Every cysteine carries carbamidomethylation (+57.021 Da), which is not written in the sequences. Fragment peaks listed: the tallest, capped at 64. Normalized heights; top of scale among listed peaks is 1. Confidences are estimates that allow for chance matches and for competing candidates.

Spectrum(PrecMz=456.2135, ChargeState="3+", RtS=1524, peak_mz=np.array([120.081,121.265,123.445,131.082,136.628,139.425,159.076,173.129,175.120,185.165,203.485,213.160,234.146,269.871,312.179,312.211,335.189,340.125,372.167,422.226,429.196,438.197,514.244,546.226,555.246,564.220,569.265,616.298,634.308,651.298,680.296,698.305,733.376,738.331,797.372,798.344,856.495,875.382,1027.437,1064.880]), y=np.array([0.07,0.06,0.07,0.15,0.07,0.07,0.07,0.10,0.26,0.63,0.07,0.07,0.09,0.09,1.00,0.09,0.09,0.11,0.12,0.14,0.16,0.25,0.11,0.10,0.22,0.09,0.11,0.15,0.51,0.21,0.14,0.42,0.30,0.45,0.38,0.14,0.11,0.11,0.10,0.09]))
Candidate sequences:
#1 GTVSFHSHSDHR, 99%
Modified residues: none
Elemental formula: C57H83N21O19
Matched intensity: 44%
Organism: Homo sapiens
Measured neutral mass: 1365.619 Da
Ions assigned: {"y1": 175.120, "y2": 312.179, "y4": 514.244, "y5": 651.298, "y6": 738.331, "y7": 875.382, "y7 2+": 438.197, "y9 2+": 555.246, "b2": 159.076, "y7-H2O 2+": 429.196, "a2": 131.082, "internal HSD": 340.125, "internal SFH": 372.167, "imm(F)": 120.081}
Looks chimeric with: IVEM[Oxidation]STSK/2 at m/z 455.73, with b2 213.160, y2 234.146, y4 422.226, y5 569.265, y6 698.305, y7 797.372

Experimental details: Source species: Homo sapiens. The sample: strain: Huh7.5; material: hepatoma cells; treatment: transfected with eYFP-ATZ; extract: GFP-Trap pull-down of eYFP-ATZ. Proteolysis: trypsin. The spectra were recorded with HCD fragmentation.